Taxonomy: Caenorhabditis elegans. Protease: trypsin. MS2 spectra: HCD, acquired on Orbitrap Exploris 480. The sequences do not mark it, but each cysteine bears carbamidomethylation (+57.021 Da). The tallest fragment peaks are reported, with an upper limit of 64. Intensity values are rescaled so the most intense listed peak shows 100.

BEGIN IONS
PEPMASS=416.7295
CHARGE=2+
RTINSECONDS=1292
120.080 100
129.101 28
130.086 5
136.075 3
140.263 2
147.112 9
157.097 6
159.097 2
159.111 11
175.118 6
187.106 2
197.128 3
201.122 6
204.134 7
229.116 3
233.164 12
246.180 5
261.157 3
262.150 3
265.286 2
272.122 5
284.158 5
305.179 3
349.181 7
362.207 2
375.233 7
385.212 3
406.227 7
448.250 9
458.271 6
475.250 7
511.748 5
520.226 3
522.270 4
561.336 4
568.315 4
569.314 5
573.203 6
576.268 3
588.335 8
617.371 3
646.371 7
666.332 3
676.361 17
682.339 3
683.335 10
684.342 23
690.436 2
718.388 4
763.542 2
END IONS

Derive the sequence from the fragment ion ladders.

The precursor, m/z 416.7295 with charge state 2+, has neutral mass 831.444 Da.

Start at 19.018 (water plus a proton) and follow the y series from the C-terminus:
y1 175.118: +156.100 = R
y2 262.150: +87.032 = S
y3 349.181: +87.031 = S
y4 448.250: +99.069 = V
y5 561.336: +113.086 = L/I
y6 676.361: +115.025 = D
Subtracting the last y ion from MH+: 156.09 = a gap (could be R, or G + V, in either order)

b series, N-terminal residue first, counted from a proton (1.007):
b ion 157.097: +156.090 = a gap (could be R, or G + V, in either order)
b ion 272.122: +115.025 = D

Result: [156.090]DLVSSR, incomplete where a mass is shown. I and L are not distinguished.

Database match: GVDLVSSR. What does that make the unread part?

156.090: GV, 156.090 by calculation
Whole peptide: calculated 831.445 Da, measured 831.444.

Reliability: high, 99%
Fragment matches: 175.118 is y(1); 262.150 is y(2); 349.181 is y(3); 448.250 is y(4); 561.336 is y(5); 676.361 is y(6); 157.097 is b(2); 272.122 is b(3); 129.101 is a(2)